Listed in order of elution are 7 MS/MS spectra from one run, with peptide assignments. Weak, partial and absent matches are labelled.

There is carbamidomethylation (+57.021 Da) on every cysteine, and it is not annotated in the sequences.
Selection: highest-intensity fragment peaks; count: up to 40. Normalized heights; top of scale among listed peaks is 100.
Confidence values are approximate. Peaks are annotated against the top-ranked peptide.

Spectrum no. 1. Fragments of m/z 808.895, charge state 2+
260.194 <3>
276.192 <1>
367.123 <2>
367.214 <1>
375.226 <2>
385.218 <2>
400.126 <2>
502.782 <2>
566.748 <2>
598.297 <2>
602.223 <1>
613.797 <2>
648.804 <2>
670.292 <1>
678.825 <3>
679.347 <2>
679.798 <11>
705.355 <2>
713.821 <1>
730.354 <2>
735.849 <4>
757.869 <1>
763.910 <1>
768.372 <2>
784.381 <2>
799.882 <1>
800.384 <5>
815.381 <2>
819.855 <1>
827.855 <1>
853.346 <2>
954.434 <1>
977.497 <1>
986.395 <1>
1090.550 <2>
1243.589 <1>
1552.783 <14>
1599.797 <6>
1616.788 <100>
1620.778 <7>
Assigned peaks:
260.194,y2 +IK
375.226,y3 +D
1243.589,y10
735.849,b12++
670.292,b11-H2O++
799.882,precursor-H2O++
800.384,precursor-NH3++
1616.788,precursor
Interpretation: M(+15.99)LLMHSNNREDIK 0.80 or MLLM(+15.99)HSNNREDIK 0.05
The site of the modification is ambiguous.
Source protein: Elongation factor G (fusA, B8H414) | Location: 355-367

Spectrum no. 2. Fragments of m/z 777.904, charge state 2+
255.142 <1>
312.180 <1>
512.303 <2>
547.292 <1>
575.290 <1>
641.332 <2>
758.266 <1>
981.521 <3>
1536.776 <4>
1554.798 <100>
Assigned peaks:
312.180,y2 +HR
512.303,y4 +SL
641.332,y5 +E
575.290,b5
1554.798,precursor
Interpretation: PSFSRPLEESLHR 0.90
Source protein: ATP-dependent clp protease ATP-binding subunit ClpA (clpA, A0A0H3C9D6) | Location: 2-14

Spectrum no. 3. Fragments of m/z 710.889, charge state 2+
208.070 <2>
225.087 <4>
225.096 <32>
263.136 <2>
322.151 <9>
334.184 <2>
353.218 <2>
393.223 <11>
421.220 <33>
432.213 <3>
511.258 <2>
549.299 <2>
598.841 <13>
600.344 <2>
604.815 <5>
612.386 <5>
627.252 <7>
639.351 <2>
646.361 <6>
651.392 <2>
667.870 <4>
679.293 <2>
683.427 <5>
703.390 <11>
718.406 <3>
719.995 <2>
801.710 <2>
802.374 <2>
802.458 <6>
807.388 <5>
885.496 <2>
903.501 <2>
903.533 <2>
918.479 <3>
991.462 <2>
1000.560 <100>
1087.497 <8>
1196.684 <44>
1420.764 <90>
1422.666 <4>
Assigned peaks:
646.361,y5
703.390,y6 +G
802.458,y7 +V
903.501,y8 +T
1000.560,y9 +P
1196.684,y11 +PV
598.841,y11++
225.096,b2 +SH
322.151,b3 +P
421.220,b4 +V
393.223,y7-NH3++
885.496,y8-H2O
1420.764,precursor
334.184,internal HPV
Interpretation: SHPVPTVGVVCLR 0.99
Source protein: ADP-ribose pyrophosphatase, nudix family (CCNA_03493, A0A0H3CCE5) | Location: 2-14

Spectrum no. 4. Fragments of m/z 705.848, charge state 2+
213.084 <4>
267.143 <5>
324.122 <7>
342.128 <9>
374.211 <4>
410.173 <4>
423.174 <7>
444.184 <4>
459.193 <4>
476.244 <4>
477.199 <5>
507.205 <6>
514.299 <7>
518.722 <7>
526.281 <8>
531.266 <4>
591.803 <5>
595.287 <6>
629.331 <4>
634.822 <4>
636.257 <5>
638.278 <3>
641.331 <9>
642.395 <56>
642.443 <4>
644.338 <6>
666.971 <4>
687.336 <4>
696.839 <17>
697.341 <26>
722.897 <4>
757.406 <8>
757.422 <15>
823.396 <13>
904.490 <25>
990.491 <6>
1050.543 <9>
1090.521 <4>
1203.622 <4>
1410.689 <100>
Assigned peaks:
642.395,y5
757.422,y6 +D
904.490,y7 +F
526.281,y8++ +F
641.331,y10++ +TE
507.205,b4
213.084,b2-H2O
342.128,b3-H2O
696.839,precursor-H2O++
697.341,precursor-NH3++
1410.689,precursor
410.173,internal FFD
Interpretation: ETEFFDPELRK 0.99
Source protein: Acylamino-acid-releasing enzyme (CCNA_03355, A0A0H3CC42) | Location: 333-343

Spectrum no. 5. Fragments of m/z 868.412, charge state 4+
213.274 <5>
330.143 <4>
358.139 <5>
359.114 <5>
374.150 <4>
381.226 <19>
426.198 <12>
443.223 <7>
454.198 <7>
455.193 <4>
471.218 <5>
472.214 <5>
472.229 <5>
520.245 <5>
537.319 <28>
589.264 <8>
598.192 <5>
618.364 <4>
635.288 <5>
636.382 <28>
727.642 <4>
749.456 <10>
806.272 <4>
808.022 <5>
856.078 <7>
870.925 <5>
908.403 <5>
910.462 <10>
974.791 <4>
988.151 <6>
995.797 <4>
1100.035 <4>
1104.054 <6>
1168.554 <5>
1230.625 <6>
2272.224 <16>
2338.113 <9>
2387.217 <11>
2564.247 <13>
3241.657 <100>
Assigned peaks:
381.226,y3 +PHK
537.319,y5 +GV
636.382,y6 +V
749.456,y7 +L
910.462,y17++
1104.054,y20++ +NCL
1168.554,y21++ +E
2564.247,y23 +EV
358.139,b4
471.218,b5 +I
454.198,b5-NH3
330.143,a4
443.223,a5
520.245,internal ENIY
Interpretation: GGENIYCIEVENCLYDHPAVMDAALVGVPHK 0.90
Source protein: 3-methylmercaptopropionyl-CoA ligase (CCNA_01382, A0A0H3C6D9) | Location: 486-516

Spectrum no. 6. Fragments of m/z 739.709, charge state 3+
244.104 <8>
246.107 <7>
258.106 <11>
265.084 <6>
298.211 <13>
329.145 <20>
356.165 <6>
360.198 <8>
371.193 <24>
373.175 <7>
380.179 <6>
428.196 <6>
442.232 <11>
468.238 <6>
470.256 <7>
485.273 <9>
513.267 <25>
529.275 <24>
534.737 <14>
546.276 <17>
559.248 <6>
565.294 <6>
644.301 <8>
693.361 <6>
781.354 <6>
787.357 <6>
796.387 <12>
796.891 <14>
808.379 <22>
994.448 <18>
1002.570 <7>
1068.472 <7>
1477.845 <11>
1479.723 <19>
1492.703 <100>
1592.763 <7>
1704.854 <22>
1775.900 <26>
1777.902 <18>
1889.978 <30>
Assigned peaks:
529.275,y5
644.301,y6 +D
781.354,y7 +H
1068.472,y10 +TAD
534.737,y10++
1492.703,y14
796.387,y15++ +V
1704.854,y16 +L
1775.900,y17 +A
258.106,b3 +AAD
329.145,b4 +A
442.232,b5 +L
513.267,b6 +A
485.273,a6
298.211,internal LAL
371.193,internal ADAL
796.891,y15++ iso1
Interpretation: AADALALVPDLVTADHDPAADR 0.90
Source protein: Protein ImuB (imuB, B8H428) | Location: 9-30

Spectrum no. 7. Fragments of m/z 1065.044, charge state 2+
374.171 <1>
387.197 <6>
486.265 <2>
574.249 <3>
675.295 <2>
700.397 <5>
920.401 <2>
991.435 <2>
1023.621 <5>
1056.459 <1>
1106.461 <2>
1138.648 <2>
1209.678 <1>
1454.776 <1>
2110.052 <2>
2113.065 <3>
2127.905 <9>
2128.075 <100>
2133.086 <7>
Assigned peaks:
387.197,y3 +PDR
486.265,y4 +V
700.397,y6 +TL
1023.621,y9 +PLI
1138.648,y10 +D
1209.678,y11 +A
1454.776,y14 +SSA
374.171,b3 +PEF
574.249,b5 +AE
675.295,b6 +T
920.401,b9 +SSA
991.435,b10 +A
1106.461,b11 +D
Interpretation: PEFAETSSAADPLITLVPDR 0.90
Source protein: Cobaltochelatase subunit CobS (CCNA_03115, A0A0H3CCB1) | Location: 2-21

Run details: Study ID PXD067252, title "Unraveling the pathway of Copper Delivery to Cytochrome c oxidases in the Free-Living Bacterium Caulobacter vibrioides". Sample origin: Caulobacter vibrioides NA1000. The sample: strain: NA1000; material: whole cells. The digest was prepared with trypsin. Instrument = timsTOF Pro.